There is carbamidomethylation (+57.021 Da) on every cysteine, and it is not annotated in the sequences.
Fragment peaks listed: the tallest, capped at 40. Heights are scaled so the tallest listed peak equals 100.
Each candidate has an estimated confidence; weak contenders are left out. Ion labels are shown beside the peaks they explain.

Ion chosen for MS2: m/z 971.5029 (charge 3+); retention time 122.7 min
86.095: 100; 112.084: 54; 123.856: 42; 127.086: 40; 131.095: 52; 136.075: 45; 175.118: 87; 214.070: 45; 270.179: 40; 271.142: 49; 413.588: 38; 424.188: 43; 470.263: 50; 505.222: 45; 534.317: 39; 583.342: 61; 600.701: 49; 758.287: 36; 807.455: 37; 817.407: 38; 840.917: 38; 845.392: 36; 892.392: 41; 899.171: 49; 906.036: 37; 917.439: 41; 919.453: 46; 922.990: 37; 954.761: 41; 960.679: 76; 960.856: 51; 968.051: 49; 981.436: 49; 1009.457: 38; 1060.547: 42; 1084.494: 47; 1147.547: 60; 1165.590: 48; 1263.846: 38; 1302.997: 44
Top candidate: not identified
Precursor neutral mass: 2911.487 Da

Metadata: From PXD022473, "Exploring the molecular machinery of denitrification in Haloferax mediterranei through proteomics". Species of origin: Haloferax mediterranei ATCC 33500. Membrane pellet solubilised with Triton X-100, enriched by DEAE-Sepharose then Q-Sepharose; TCA precipitation, reduction, alkylation, trypsin in-solution digestion, C18 desalting; Agilent 1290 LC with AdvanceBio peptide mapping column, 6550 QTOF, positive ESI, Auto MS/MS top 20. Conditions of this sample: strain: R-4 (ATCC 33500); material: membrane fraction (detergent micelles); genotype: wild type; treatment: anaerobic with 50 mM nitrate (denitrifying); time: 6 days anaerobic incubation; medium: 20% salt water with 0.5% yeast extract; extract: Triton X-100 solubilised membrane proteins; method: reversed-phase peptide LC, positive ESI QTOF, Auto MS/MS. Cleavage enzyme: trypsin. The fragments were produced by CID.